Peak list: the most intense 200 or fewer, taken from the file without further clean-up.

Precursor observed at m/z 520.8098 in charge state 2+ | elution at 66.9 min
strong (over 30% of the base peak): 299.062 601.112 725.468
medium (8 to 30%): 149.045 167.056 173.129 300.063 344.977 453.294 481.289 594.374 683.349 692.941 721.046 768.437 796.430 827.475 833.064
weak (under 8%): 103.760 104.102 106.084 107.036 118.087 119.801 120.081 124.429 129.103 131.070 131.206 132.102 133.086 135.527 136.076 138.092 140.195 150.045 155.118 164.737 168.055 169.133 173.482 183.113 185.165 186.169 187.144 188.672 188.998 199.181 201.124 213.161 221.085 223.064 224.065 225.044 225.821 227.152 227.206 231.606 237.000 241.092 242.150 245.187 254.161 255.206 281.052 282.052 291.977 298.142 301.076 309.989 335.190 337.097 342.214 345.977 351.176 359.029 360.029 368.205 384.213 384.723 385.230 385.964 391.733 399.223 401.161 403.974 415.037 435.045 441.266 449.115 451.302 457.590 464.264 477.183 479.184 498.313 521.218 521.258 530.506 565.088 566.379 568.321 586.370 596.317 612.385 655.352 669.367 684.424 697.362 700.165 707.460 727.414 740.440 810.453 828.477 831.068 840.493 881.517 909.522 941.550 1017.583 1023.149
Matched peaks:
  725.468 y6
  796.430 b7
  481.289 internal-PRNI
  594.374 internal-PRNIL
  683.349 b6
  768.437 a7
  173.129 a2
  368.205 internal-PRN
  201.124 b2
  132.102 y1
  909.522 b8
  840.493 y7
  941.550 y8
  183.113 b2-H2O
  298.142 b3-H2O
  655.352 a6
  881.517 a8
  245.187 y2
Proposed peptide: VTDPRNILL - 0.50 or VTDPRNLLL - 0.50
I/L variants: identical fragment masses.
Measured neutral mass: 1039.605 Da

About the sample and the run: The biological source of the sample is Homo sapiens. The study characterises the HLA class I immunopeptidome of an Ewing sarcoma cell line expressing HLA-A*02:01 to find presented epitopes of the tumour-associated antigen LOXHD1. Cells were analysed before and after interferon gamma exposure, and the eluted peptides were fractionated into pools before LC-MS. Sample conditions: run type: fraction series; strain: SK-N-MC expressing HLA-A*02:01; material: cells; health: Ewing sarcoma; treatment: untreated; extract: HLA class I peptides (bb7.2 immunoprecipitation); fraction: 1. The samples were not digested with a protease. Spectrometer: Orbitrap Fusion.